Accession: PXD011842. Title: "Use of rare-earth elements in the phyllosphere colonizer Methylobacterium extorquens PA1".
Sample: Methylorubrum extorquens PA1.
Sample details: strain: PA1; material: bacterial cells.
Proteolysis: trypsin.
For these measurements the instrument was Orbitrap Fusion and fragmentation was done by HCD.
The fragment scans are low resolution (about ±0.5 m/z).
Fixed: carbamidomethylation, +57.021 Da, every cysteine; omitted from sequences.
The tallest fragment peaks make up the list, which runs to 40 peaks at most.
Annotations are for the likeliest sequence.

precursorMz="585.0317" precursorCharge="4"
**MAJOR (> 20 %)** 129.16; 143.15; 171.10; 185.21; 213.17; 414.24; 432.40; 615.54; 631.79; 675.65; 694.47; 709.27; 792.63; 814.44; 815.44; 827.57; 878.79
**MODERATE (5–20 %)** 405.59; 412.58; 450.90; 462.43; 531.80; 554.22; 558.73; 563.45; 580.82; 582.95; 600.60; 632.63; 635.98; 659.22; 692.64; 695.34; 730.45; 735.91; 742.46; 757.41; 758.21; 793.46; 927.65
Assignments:
185.21 → a2
213.17 → b2
432.40 → y4
563.45 → y5
580.82 → parent-H2O 4+
582.95 → y10 2+
631.79 → y16 3+
675.65 → y17 3+ or y12 2+
694.47 → y6
695.34 → y6 iso1
709.27 → b12 2+ or y18 3+
742.46 → y19 3+
878.79 → y15 2+
Top hit: IVTMHEFEDAKDKVMMGAER (0.99)
Modified residues: none; Chemical formula: C99H161N27O32S3; Calculated mass: 2336.0963 Da; Mass error: +0.6 ppm